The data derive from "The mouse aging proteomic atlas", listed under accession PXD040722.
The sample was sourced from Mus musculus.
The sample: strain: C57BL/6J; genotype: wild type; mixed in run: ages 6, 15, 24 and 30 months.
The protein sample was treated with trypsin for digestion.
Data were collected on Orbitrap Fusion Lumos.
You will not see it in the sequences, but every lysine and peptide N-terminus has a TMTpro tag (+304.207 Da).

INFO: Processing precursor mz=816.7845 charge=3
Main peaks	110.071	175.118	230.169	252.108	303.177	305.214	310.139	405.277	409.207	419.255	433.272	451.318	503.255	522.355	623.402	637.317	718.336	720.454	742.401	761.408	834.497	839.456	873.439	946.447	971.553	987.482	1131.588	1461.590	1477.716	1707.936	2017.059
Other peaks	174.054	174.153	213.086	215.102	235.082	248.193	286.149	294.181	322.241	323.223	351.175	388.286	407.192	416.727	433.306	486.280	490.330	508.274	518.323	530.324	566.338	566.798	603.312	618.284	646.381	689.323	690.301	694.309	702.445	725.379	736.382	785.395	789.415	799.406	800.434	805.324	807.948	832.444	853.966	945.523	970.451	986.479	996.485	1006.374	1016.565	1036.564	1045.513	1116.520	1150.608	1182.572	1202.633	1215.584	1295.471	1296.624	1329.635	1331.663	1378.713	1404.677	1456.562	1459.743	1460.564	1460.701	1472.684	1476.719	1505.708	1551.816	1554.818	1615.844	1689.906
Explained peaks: 451.318 (y1 +K), 522.355 (y2 +A), 623.402 (y3 +T), 720.454 (y4 +P), 834.497 (y5 +N), 971.553 (y6 +H), 486.280 (y6^2), 853.966 (y13^2), 433.272 (b1 +Q), 530.324 (b2 +P), 742.401 (b4 +PD), 839.456 (b5 +P), 1150.608 (b8 +PVD), 1378.713 (b10 +VE), 433.306 (y1-H2O), 702.445 (y4-H2O), 1689.906 (y13-NH3), 725.379 (b4-NH3), 799.406 (b12-NH3^2), 405.277 (a1), 294.181 (internal PPV), 310.139 (internal PPD), 351.175 (internal VHN), 407.192 (internal PPDP), 409.207 (internal DPPV), 508.274 (internal PPVDV), 603.312 (internal PPDPPV), 637.317 (internal PPVDVE), 110.071 (immonium H), 305.214 (intact tag)
Call: QPPDPPVDVEVHNPTAK - 0.99
Calculated mass: 2447.3306 Da
Precursor error: +0.4 ppm
Explained intensity: 47%
Bonds covered: 12 of 16
Neutral mass: 2447.332 Da